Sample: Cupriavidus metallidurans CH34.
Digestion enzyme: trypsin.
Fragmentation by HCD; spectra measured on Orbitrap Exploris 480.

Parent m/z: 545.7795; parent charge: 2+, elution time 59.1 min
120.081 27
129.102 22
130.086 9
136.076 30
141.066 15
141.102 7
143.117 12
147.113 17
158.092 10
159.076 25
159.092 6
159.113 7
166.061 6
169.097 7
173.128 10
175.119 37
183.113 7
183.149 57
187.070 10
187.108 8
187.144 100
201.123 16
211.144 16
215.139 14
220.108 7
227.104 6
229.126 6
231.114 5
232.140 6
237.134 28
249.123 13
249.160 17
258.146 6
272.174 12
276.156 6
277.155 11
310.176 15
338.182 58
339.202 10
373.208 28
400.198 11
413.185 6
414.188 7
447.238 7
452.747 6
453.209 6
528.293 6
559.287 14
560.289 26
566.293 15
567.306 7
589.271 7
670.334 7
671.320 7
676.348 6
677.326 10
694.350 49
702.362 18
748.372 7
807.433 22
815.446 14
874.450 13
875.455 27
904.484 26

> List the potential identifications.
GEPIQLDYR
How sure: 99%

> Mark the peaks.
y1+ 175.119
y2+ 338.182
y3+ 453.209
y4+ 566.293
y5+ 694.350
y6+ 807.433
y7+ 904.484
y7++ 452.747
b2+ 187.070
y1-NH3+ 158.092
y5-H2O+ 676.348
y5-NH3+ 677.326
a2+ 159.076
PIQ internal 339.202
immonium Y 136.076

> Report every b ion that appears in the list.
b2.